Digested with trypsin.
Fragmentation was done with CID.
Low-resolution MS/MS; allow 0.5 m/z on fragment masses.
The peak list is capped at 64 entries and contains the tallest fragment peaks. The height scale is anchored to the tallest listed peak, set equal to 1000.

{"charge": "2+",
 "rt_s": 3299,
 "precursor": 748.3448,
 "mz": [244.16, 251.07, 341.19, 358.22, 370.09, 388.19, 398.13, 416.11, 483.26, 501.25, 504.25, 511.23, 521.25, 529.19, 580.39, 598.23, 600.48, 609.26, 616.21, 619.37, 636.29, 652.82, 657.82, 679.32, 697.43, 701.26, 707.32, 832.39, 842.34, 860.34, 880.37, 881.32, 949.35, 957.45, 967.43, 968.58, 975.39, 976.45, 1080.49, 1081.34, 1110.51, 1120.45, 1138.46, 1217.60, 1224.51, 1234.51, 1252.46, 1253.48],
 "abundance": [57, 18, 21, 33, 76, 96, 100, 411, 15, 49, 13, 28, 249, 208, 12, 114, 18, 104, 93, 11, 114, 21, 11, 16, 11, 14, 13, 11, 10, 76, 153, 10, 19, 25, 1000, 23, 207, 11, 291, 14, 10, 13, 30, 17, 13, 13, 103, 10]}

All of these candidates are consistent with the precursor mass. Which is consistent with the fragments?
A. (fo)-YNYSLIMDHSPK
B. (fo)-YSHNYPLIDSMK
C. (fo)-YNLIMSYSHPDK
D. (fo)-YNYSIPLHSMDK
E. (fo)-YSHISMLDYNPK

Final answer: E, (fo)-YSHISMLDYNPK. Matched ions (b and y): 3 for A, 6 for B, 2 for C, 2 for D and 17 for E.

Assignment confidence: 0.85
Annotation: [(244.16, "y2"), (341.19, "y3-17"), (358.22, "y3"), (388.19, "a3"), (398.13, "b3-18"), (416.11, "b3"), (501.25, "a4"), (511.23, "b4-18"), (521.25, "y4"), (529.19, "b4"), (598.23, "b5-18"), (609.26, "y10^2+"), (616.21, "b5"), (636.29, "y5"), (652.82, "y11^2+"), (860.34, "b7"), (880.37, "y7"), (881.32, "y7 iso1"), (957.45, "b8-18"), (967.43, "y8"), (968.58, "y8 iso1"), (975.39, "b8"), (976.45, "b8 iso1"), (1080.49, "y9"), (1081.34, "y9 iso1"), (1120.45, "b9-18"), (1138.46, "b9"), (1234.51, "b10-18"), (1252.46, "b10"), (1253.48, "b10 iso1")]